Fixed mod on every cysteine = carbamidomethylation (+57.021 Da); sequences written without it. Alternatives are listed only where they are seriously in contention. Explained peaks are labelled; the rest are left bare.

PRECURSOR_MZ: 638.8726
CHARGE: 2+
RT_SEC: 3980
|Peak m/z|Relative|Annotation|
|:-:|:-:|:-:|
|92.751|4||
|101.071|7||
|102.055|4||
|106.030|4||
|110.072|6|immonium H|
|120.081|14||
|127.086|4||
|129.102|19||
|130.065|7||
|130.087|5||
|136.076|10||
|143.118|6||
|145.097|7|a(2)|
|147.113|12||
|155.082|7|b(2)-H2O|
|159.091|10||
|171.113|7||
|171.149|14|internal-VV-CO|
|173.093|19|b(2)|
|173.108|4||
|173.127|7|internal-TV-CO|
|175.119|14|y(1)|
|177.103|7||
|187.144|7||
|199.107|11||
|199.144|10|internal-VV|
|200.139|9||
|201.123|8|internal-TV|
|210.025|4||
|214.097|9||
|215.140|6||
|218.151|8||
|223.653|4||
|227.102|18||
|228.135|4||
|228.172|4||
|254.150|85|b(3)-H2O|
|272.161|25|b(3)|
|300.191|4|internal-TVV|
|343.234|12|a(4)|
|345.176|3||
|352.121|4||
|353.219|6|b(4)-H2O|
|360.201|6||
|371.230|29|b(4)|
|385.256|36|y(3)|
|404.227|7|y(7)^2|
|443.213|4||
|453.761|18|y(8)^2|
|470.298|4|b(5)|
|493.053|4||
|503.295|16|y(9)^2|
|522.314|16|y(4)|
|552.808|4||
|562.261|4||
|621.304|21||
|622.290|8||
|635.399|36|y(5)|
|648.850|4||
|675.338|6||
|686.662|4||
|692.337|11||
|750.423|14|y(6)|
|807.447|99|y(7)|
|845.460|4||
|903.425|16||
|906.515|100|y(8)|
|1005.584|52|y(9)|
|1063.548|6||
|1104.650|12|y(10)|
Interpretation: ATVVVGDLHPLR, very high
Modified residues: none
Molecular formula: C57H97N17O16
Theoretical neutral mass: 1275.7299 Da
Precursor error: +0.6 ppm
Backbone bonds with an ion: 9 of 11
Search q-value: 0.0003
Protein's organism: Homo sapiens
Neutral mass: 1275.731 Da

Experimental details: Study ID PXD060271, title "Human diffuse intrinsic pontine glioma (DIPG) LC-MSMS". The biological source of the sample is Homo sapiens. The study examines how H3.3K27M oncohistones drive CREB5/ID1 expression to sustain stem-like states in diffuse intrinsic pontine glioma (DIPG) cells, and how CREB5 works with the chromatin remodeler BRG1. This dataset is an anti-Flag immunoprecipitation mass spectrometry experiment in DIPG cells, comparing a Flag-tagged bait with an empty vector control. Digestion: trypsin. MS2 spectra: HCD, acquired on Q Exactive HF.